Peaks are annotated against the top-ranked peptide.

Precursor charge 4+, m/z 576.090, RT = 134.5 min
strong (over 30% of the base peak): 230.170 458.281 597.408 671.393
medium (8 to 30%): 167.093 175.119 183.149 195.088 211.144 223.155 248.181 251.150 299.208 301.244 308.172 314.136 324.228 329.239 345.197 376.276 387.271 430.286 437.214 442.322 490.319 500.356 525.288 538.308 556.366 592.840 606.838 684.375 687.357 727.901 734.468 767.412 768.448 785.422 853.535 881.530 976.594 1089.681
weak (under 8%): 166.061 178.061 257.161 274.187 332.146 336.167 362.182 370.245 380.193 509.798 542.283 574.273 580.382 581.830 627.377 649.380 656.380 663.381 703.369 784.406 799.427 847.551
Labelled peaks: y1+ at 175.119, y2+ at 274.187, y3+ at 387.271, y4+ at 500.356, y5+ at 597.408, y5++ at 299.208, y6+ at 734.468, y7+ at 847.551, y8+ at 976.594, y9+ at 1089.681, b1+ at 329.239, b2+ at 442.322, b3+ at 556.366, b4+ at 671.393, b5+ at 768.448, b6+ at 881.530, b7++ at 509.798, b8++ at 538.308, b9++ at 606.838, b10++ at 663.381, b11++ at 727.901, y2-NH3+ at 257.161, y3-NH3+ at 370.245, y5-NH3+ at 580.382, a1+ at 301.244, a6+ at 853.535, int HG-CO at 167.093, int PI-CO at 183.149, int HG at 195.088, int PI at 211.144, int IH-CO at 223.155, int IH at 251.150, int IHG at 308.172, int PLL at 324.228, int HGH at 332.146, int HIE-H2O at 362.182, int HIE at 380.193, int GHIE at 437.214, int PIHGH at 542.283, cleaved tag at 230.170
Call: [TMT6plex]-VINDPIHGHIELHPLLVR
Est. probability: 99%
PTMs: a TMT 6/10/11-plex tag on the N-terminus
Calculated monoisotopic mass: 2300.3320 Da
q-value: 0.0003
Taxon: Homo sapiens
Observed mass: 2300.331 Da
Order not shown by the fragments: none

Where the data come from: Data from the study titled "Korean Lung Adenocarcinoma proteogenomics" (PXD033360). The sample material stems from Homo sapiens. Sample details: material: lung tissue; clinical group: never-smoker lung adenocarcinoma without EGFR or ALK alteration; extract: tryptic peptides, high-pH reversed-phase fraction, global proteome; fraction: 5. Proteins were proteolysed with trypsin. Spectra from Q Exactive, fragmentation method HCD.